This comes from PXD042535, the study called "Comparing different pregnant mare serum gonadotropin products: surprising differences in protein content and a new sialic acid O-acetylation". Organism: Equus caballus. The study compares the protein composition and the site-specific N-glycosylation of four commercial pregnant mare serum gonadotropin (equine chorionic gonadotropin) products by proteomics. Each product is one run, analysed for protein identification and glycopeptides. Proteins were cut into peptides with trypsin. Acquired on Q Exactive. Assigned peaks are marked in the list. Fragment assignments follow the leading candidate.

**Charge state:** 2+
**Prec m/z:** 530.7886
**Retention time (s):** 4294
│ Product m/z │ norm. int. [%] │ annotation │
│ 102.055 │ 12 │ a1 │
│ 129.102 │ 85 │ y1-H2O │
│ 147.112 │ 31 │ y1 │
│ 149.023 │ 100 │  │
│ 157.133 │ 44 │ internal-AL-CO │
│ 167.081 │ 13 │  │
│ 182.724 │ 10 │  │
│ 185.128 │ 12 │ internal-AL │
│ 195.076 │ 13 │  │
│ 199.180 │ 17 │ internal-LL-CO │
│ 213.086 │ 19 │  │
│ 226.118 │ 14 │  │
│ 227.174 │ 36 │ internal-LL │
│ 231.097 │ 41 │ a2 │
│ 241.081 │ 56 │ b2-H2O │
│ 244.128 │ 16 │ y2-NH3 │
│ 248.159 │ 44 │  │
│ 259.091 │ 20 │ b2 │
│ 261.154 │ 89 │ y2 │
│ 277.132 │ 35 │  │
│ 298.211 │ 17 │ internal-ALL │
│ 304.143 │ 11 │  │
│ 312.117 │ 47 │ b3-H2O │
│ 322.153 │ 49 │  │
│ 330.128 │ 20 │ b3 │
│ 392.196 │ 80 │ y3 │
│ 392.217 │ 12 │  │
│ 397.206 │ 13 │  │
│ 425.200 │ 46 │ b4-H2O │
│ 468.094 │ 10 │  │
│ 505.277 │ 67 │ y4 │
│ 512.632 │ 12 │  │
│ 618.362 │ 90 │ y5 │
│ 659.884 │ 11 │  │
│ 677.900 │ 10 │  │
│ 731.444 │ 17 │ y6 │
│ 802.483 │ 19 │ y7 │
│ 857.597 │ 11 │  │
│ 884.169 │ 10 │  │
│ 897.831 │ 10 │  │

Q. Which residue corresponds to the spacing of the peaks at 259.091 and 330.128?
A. The residue matching the gap of 71.037 is alanine (A), residue mass 71.037.

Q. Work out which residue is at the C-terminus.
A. Lysine (K)

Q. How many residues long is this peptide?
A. Residue count: 9.

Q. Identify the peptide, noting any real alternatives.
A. EEALLLMNK [confident, 99%]

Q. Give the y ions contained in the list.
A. y1, y2, y3, y4, y5, y6 and y7.

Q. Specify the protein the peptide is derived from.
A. CN hydrolase domain-containing protein (A0A9L0RVT4), residues 48 to 56; the same sequence is also encoded elsewhere (other genes: 2).

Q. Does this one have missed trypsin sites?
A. No site was missed.

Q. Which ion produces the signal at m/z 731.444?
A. The signal at m/z 731.444 corresponds to y6, namely the last 6 residues (LLLMNK), charge 1+.